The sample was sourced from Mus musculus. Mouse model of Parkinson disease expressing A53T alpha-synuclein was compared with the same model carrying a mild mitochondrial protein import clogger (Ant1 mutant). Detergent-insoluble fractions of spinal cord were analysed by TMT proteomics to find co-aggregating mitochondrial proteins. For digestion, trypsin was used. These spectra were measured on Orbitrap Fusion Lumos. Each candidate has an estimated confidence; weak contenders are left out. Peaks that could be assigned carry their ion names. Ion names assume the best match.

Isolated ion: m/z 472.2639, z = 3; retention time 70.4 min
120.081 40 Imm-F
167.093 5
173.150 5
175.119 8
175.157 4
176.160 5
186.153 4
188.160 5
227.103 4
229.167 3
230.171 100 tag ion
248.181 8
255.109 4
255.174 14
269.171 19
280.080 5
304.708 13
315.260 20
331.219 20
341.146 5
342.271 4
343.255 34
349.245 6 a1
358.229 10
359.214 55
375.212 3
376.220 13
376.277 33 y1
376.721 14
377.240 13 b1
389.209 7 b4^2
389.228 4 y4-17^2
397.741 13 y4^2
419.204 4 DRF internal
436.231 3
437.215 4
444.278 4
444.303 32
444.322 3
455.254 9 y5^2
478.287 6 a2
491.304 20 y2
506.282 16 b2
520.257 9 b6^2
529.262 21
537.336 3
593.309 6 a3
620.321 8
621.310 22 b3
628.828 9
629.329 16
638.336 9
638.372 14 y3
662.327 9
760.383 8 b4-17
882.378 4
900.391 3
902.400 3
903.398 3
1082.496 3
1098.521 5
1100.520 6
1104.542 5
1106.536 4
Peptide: (tmt)-FEDRFDK(tmt)
Chance of being right: 0.99
Runners-up: nothing close
Formula: C59[13C]8H101N13[15N]2O18
Precursor error: +2.9 ppm
Cleavages seen: 6 of 6
Protein match: Transmembrane 9 superfamily member 3 (Tm9sf3, Q9ET30)
Protein positions: 202-208
Measured neutral mass: 1413.770 Da
Residues whose order the peaks leave open: none